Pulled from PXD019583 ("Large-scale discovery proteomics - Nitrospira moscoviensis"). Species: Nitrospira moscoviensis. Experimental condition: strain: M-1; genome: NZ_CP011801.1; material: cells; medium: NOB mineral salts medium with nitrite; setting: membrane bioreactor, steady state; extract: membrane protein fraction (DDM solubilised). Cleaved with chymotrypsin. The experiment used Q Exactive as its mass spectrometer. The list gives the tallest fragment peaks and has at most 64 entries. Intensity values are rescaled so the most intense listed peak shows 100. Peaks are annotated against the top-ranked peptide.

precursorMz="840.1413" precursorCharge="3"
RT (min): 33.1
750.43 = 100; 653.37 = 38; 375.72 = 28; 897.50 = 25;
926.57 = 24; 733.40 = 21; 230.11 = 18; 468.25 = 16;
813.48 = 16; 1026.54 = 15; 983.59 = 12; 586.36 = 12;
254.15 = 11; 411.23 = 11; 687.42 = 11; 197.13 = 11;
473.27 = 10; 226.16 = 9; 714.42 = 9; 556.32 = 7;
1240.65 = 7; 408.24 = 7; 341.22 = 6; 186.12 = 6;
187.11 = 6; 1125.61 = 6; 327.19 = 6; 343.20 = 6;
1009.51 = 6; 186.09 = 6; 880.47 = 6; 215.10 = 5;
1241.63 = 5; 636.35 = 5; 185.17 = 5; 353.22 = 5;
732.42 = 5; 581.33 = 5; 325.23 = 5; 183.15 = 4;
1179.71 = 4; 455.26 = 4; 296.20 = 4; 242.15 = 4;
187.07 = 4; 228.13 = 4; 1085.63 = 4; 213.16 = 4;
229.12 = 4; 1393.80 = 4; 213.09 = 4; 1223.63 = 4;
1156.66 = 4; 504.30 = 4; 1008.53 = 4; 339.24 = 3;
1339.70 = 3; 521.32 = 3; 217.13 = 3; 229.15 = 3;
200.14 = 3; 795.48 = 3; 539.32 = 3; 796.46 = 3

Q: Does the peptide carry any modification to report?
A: No, there is none to report.

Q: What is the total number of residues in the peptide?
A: 24 residues in total.

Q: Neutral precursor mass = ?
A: It is 2517.402 Da, since (m/z − 1.00728) × 3 gives that value.

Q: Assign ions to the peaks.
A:
- y2, 230.11
- y3, 343.20
- y5, 556.32
- y6, 653.37
- y6 2+, 327.19
- y7, 750.43
- y7 2+, 375.72
- y8, 897.50
- y9, 1026.54
- y10, 1125.61
- y12, 1339.70
- b5, 473.27
- b6, 586.36
- b7, 714.42
- b8, 813.48
- b9, 926.57
- b10, 983.59
- b12, 1179.71
- b14, 1393.80
- y2-NH3, 213.09
- y6-NH3, 636.35
- y7-NH3, 733.40
- y8-NH3, 880.47
- y9-H2O, 1008.53
- y9-NH3, 1009.51
- y22-H2O 2+, 1156.66
- b5-H2O, 455.26
- b5-H2O 2+, 228.13
- b8-H2O, 795.48
- b8-NH3, 796.46
- VI-CO internal, 185.17
- GK internal, 186.12
- VD-CO internal, 187.11
- PV internal, 197.13
- VI internal, 213.16
- VD internal, 215.10
- VE internal, 229.12
- IQ internal, 242.15
- GPV internal, 254.15
- PVV internal, 296.20
- VIQ internal, 341.22
- GPVV internal, 353.22
- PPGR internal, 408.24
- PVVD internal, 411.23
- PPGRL internal, 521.32

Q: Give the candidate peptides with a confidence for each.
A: STGKVIQVIGPVVDVEFPPGRLPN
Confidence in the match: high

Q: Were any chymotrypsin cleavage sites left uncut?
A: Count: 0.

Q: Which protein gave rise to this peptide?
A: ATP synthase subunit beta (atpD, A0A0K2G7Z8), residues 2 to 25.